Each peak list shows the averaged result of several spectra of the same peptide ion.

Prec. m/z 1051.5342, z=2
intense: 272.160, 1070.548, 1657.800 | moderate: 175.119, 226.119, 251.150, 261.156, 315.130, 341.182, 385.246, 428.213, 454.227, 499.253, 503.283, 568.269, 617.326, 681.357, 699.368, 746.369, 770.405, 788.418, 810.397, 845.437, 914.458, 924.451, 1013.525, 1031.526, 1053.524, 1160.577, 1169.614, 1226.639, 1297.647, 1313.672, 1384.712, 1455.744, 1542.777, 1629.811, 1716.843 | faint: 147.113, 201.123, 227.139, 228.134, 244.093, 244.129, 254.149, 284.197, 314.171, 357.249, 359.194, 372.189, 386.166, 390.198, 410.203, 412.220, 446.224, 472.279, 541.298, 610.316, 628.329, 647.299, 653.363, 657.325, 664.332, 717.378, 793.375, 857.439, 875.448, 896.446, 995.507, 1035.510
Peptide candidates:
1. TGLLSSSAASGVPQ(+0.98)VENLENK 95%
Modifications: deamidation on Q14
Monoisotopic mass: 2101.0539 Da
Matched intensity: 31%
Protein: Argininosuccinate synthase (argG, P0A6E4)
Protein positions: 425-445
Organism: Escherichia coli
Order taken from the database: T1-L3, S6-A8, G11-Q14
Peak identities: 147.113 [y1], 261.156 [y2], 390.198 [y3], 503.283 [y4], 617.326 [y5], 746.369 [y6], 845.437 [y7], 272.160 [b3], 385.246 [b4], 472.279 [b5], 717.378 [b8], 788.418 [b9], 875.448 [b10], 244.129 [y2-NH3], 372.189 [y3-H2O], 1053.524 [y9-H2O], 254.149 [b3-H2O], 541.298 [b6-H2O], 628.329 [b7-H2O], 699.368 [b8-H2O], 770.405 [b9-H2O], 857.439 [b10-H2O], 914.458 [b11-H2O], 1013.525 [b12-H2O], 357.249 [a4], 284.197 [internal GLL], 341.182 [internal SGVP]

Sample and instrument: The material is from Escherichia coli. MS2 fragmentation method: HCD.